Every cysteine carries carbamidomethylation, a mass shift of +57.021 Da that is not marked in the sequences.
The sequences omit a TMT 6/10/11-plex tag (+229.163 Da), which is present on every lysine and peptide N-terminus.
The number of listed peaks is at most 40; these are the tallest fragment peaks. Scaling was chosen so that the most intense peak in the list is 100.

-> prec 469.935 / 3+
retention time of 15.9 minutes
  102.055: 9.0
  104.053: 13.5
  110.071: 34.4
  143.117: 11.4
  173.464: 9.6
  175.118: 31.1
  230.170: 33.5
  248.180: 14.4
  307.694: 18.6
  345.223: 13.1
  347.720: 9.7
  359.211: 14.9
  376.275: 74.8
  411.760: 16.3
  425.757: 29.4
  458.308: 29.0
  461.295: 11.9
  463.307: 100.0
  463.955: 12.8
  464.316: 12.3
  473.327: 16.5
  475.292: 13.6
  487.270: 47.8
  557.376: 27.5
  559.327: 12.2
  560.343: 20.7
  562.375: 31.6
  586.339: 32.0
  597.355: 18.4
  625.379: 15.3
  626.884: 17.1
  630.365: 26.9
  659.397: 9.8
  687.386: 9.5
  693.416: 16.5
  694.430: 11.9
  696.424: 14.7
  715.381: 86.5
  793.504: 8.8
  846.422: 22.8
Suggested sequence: EQVEMVSK
Match confidence: secure
Calculated monoisotopic mass: 1406.7845 Da
Bonds covered: 7 of 7
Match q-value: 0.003
Precursor neutral mass: 1406.783 Da
Fragment matches: 102.06 [imm. E] | 104.05 [imm. M] | 230.17 [tag ion] | 359.21 [b1+] | 376.28 [y1+] | 463.31 [y2+] | 487.27 [b2+] | 562.38 [y3+] | 586.34 [b3+] | 687.39 [a4+] | 693.42 [y4+] | 715.38 [b4+] | 846.42 [b5+]

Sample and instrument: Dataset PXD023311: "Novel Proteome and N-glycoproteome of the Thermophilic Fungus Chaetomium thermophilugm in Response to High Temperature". Sample source (organism): Thermochaetoides thermophila. Conditions of this sample: strain: CGMCC 3.17990; material: mycelium; medium: CCM medium; time: 3 days growth; temperature: 30, 50 and 55 °C mixed in one TMT set; fraction: 10. Proteolytic enzyme: trypsin. Recorded with HCD fragmentation (instrument: Q Exactive Plus).